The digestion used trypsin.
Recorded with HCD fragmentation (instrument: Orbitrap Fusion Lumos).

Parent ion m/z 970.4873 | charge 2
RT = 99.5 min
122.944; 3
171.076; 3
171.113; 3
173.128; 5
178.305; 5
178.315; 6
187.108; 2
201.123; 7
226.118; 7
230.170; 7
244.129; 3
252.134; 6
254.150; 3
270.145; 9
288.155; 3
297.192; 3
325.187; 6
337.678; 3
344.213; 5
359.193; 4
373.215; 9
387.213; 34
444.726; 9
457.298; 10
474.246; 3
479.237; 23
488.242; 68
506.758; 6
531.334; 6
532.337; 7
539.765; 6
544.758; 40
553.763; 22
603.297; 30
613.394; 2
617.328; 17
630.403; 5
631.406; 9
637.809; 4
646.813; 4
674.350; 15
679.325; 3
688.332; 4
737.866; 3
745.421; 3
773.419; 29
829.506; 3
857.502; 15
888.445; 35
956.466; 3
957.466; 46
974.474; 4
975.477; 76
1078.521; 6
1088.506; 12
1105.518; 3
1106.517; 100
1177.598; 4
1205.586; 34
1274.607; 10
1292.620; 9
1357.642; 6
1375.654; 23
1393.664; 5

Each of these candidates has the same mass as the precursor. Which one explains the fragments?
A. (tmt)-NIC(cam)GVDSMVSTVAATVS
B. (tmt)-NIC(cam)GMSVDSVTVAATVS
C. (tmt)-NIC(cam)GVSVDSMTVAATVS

Final answer: A, (tmt)-NIC(cam)GVDSMVSTVAATVS. Match counts for b and y ions: 11 for A, 7 for B and 7 for C.

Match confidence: very strong
Ion assignments:
| m/z | ion |
|---|---|
| 344.213 | b1 |
| 457.298 | b2 |
| 617.328 | b3 |
| 674.350 | b4 |
| 773.419 | b5 |
| 888.445 | b6 |
| 975.477 | b7 |
| 1106.517 | b8 |
| 1205.586 | b9 |
| 1292.620 | b10 |
| 1393.664 | b11 |
| 187.108 | y2-H2O |
| 288.155 | y3-H2O |
| 359.193 | y4-H2O |
| 957.466 | b7-H2O |
| 1088.506 | b8-H2O |
| 1274.607 | b10-H2O |
| 1375.654 | b11-H2O |
| 745.421 | a5 |
| 1078.521 | a8 |
| 1177.598 | a9 |
| 171.113 | int VA |
| 173.128 | int TV-CO |
| 201.123 | int TV |
| 226.118 | int AAT-H2O |
| 244.129 | int AAT |
| 230.170 | cleaved tag |